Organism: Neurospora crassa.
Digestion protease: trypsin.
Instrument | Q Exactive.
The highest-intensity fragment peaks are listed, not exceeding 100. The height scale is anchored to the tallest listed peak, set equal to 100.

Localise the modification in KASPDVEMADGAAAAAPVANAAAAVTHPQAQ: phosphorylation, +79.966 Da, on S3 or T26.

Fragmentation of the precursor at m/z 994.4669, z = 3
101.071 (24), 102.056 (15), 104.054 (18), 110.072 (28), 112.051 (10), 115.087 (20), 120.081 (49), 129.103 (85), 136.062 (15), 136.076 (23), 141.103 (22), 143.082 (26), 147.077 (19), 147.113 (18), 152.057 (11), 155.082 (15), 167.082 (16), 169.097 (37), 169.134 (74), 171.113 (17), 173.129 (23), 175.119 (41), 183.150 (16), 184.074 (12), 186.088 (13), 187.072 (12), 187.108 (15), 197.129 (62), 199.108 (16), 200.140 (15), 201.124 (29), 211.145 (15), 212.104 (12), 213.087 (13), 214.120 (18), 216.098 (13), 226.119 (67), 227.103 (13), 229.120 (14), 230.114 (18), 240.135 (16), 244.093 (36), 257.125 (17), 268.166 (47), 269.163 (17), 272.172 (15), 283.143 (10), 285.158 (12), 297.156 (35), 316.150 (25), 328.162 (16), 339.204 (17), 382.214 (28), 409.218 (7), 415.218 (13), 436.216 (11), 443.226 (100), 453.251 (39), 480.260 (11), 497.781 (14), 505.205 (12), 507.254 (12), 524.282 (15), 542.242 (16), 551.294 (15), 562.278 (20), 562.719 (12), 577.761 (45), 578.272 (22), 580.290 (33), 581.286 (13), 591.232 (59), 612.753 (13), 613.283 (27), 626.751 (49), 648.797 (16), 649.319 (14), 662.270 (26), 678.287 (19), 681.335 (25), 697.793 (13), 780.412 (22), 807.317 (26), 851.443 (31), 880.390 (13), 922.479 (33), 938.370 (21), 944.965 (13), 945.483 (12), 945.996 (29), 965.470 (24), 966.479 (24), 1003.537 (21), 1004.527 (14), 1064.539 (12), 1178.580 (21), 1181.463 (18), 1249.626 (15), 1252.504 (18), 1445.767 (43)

The site is S3, and the peptide is written KAS[+79.9663]PDVEMADGAAAAAPVANAAAAVTHPQAQ. A modification at S3 accounts for b11^2+ at 591.232, b12^2+ at 626.751 and y15 at 1445.767, whereas one at T26 does not.

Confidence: 0.99
Marked peaks: 101.071 imm Q, 102.056 imm E, 104.054 imm M, 110.072 imm H, 147.077 y1, 184.074 b3^2+, 200.140 b2, 214.120 AAA internal, 240.135 AAP internal, 244.093 ADG internal, 257.125 ANA internal, 268.166 APV internal, 269.163 b3-H3PO4, 285.158 VAN internal, 297.156 PQA internal, 328.162 y3-H2O, 339.204 AAPV internal, 409.218 AVTH internal, 443.226 y4, 505.205 b9^2+, 524.282 PVANAA internal, 542.242 b11-H3PO4^2+, 562.719 b10^2+, 577.761 b12-H3PO4^2+, 580.290 y5, 581.286 y12-NH3^2+, 591.232 b11^2+, 613.283 b13-H3PO4^2+, 626.751 b12^2+, 648.797 b14-H3PO4^2+, 662.270 b13^2+, 678.287 b6, 681.335 y6, 697.793 b14^2+, 780.412 y7, 807.317 b7, 851.443 y8, 922.479 y9, 938.370 b8, 1064.539 y11, 1178.580 y12, 1181.463 b11, 1249.626 y13, 1252.504 b12, 1445.767 y15